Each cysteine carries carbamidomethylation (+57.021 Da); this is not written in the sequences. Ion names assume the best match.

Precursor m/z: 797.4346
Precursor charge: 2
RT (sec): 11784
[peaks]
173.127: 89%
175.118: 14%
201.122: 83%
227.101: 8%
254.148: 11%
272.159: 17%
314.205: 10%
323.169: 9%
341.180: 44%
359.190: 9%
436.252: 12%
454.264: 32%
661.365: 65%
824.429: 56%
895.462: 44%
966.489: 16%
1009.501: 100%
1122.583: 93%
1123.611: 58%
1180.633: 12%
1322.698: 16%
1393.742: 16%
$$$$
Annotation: {"175.12": "y1", "661.37": "y5", "824.43": "y6", "895.46": "y7", "1009.50": "y8", "1122.58": "y9", "1322.70": "y11", "1393.74": "y12", "201.12": "b2", "272.16": "b3", "359.19": "b4", "254.15": "b3-H2O", "341.18": "b4-H2O", "454.26": "b5-H2O", "173.13": "a2", "227.10": "PE internal", "314.21": "SLI internal"}
First choice: SIASLINAYPEIFR
Posterior probability: 0.99
Modified residues: none
Chemical formula: C74H116N18O21
Theoretical neutral mass: 1592.8562 Da
Precursor mass error: -1.0 ppm
Explained intensity: 87%
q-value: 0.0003

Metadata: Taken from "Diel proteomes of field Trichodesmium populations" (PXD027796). Recorded for this sample: organism: Trichodesmium; material: colonies of mixed morphology; setting: open ocean surface, subtropical Atlantic; extract: SDS protein extract, tryptic digest. For digestion, trypsin was used. Data were collected on Q Exactive HF.